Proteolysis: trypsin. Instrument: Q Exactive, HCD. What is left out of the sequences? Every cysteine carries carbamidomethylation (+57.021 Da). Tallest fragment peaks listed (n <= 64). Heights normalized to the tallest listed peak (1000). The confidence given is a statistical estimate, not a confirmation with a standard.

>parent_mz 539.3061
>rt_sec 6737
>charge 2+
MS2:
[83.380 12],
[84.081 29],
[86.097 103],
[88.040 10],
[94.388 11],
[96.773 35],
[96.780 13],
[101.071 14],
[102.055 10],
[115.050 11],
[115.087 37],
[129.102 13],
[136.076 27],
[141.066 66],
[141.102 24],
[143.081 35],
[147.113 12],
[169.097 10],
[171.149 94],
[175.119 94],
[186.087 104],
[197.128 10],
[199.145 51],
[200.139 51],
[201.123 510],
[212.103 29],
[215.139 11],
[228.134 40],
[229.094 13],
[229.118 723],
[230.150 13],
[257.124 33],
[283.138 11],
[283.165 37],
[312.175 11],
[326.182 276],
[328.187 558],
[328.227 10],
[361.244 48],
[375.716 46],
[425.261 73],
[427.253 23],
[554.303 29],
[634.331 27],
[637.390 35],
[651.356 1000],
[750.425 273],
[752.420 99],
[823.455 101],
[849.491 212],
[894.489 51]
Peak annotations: y1 +R (175.119), y2 +H (312.175), y3 +I (425.261), y4 +E (554.303), y5 +P (651.356), y5²⁺ (326.182), y6 +V (750.425), y6²⁺ (375.716), y7 +V (849.491), b2 +DI (229.118), b3 +V (328.187), b4 +V (427.253), y5-NH3 (634.331), a1 (88.040), a2 (201.123), int VV-CO (171.149), int VP (197.128), int VV (199.145), imm(L/I) (86.097), imm(E) (102.055)
Matches:
  DIVVPEIHR 99%
Mods: none
Chemical formula: C48H80N14O14
Calculated mass: 1076.5978 Da
Matched intensity: 80%
Backbone bonds with an ion: 7 of 8
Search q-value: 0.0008
Order not shown by the fragments: D1-I2
Further peaks fit a co-eluting peptide: GGAAADYITIK, 2+, precursor 540.29. Ions: b2 (115.050), y1 (147.113), b3 (186.087), b4 (257.124), y3 (361.244), y5 (637.390), y6 (752.420), y7 (823.455), y8 (894.489)